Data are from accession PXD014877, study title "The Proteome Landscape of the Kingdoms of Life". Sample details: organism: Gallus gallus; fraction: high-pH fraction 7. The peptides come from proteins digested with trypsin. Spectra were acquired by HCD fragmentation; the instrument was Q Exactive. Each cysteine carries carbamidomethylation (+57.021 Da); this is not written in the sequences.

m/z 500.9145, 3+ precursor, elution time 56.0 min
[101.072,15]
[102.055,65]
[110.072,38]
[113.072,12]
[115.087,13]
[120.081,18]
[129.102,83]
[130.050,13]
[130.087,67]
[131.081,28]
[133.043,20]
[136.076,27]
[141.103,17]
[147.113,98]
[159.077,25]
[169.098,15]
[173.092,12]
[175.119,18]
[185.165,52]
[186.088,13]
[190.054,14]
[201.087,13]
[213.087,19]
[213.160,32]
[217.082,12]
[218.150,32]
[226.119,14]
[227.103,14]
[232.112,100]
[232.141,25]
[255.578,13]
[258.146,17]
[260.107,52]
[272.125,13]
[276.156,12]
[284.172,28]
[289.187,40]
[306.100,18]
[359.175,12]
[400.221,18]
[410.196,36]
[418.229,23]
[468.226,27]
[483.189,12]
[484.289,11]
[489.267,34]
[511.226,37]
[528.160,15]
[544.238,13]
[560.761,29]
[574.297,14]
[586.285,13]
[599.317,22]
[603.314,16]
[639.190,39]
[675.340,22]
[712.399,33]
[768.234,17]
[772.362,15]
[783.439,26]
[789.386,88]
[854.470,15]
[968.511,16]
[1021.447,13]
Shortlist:
  ASSDTANAALDTVHK, 99%
Modified residues: none
Theoretical neutral mass: 1499.7216 Da
Matched intensity: 28%
Precursor neutral mass: 1499.722 Da
Peak annotations: Imm-H (110.072); y1-H2O (129.102); y1-NH3 (130.087); a2 (131.081); y1 (147.113); b2 (159.077); y2 (284.172); y4 (484.289); y5 (599.317); y6 (712.399); y7 (783.439); y8 (854.470); y9 (968.511)